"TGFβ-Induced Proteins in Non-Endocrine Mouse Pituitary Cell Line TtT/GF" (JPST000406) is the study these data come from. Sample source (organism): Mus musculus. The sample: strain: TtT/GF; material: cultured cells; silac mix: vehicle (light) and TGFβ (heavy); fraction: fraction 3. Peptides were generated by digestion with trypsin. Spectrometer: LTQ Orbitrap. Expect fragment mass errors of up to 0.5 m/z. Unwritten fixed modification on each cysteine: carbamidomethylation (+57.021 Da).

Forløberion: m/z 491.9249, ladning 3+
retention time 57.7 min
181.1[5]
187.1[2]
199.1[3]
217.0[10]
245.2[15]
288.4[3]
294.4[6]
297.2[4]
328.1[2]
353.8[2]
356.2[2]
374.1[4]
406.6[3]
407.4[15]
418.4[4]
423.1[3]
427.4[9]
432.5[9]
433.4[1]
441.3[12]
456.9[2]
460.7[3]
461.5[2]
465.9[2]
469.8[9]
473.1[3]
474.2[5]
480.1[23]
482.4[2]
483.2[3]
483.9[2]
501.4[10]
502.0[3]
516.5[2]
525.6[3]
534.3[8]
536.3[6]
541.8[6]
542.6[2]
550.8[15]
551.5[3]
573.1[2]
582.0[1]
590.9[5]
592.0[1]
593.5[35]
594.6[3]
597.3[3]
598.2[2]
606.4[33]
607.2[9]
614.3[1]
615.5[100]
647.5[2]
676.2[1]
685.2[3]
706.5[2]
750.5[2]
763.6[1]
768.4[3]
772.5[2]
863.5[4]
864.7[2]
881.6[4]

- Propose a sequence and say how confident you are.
  #1 DEEVHTGLGELLR[Label:13C(6)] (confidence 99%)

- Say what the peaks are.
  - a2, 217.0
- b2, 245.2
- y2, 294.4
- b3, 374.1
- y3, 407.4
- b8-H2O 2+, 432.5
- b8 2+, 441.3
- b9 2+, 469.8
- y9 2+, 501.4
- b10 2+, 534.3
- y4, 536.3
- y10 2+, 550.8
- b11 2+, 590.9
- y5, 593.5
- y5 iso1, 594.6
- y11-H2O 2+, 606.4
- y11 2+, 615.5
- b12 2+, 647.5
- y6, 706.5
- b7, 768.4
- b8-H2O, 863.5
- b8, 881.6

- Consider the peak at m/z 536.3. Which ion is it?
  The peak at m/z 536.3 comes from y4, that is, the last 4 residues (ELLR), charge 1+.

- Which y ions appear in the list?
  y2, y3, y4, y5, y6, y9, y10 and y11.

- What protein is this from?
  Serpin H1 (Serpinh1, P19324), residues 103 to 115.

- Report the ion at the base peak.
  m/z 615.5 corresponds to y11 2+, i.e. the last 11 residues (EVHTGLGELLR), charge 2+.